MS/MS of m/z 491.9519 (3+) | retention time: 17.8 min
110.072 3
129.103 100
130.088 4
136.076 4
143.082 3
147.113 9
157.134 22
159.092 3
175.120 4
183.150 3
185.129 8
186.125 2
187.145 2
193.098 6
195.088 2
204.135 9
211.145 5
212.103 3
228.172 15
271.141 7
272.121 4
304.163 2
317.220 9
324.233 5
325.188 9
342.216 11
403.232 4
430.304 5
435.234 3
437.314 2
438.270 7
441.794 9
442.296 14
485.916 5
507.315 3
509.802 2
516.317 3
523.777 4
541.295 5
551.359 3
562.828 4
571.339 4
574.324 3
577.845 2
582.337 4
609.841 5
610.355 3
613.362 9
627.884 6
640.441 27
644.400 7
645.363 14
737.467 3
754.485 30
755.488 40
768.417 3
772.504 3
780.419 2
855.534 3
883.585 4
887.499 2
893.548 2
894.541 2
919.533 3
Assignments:
147.113: y1 +K
644.400: y6
772.504: y7 +K
919.533: y8 +M(+15.99)
509.802: y9²⁺ +V
574.324: y10²⁺ +E
609.841: y11²⁺ +A
645.363: y12²⁺ +A
185.129: b2 +AL
129.103: y1-H2O
130.088: y1-NH3
754.485: y7-H2O
855.534: y8-CH4SO
577.845: y11-CH4SO²⁺
613.362: y12-CH4SO²⁺
157.134: a2
228.172: a3
Matches:
  ALAAEVM(+15.99)KPSTLVK (confidence 99%)
Modified residues: oxidation on M7 | Monoisotopic mass: 1472.8273 Da | Bonds covered: 8 of 13 | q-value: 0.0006 | Protein match: Transcriptional attenuator, LytR family (SAMN02745219_02173, A0A1M6I0U6) | Order not shown by the fragments: A1-L2, P9-V13
Another precursor seems to contribute: VKNPLILGK/2 at m/z 491.33, with y2 204.135, y3 317.220, b3 342.216, y4 430.304, y6 640.441

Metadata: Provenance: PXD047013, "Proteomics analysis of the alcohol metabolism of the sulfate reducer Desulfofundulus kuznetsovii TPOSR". The sample analysed here came from Desulfofundulus sp. TPOSR. Experimental condition: strain: TPOSR (DSM 110707); genome: GCF_011393055.1; material: cells; treatment: lactate (20 mM) as electron donor; time: mid-exponential phase. The proteins underwent trypsin digestion. Acquired on Orbitrap Exploris 480 with HCD.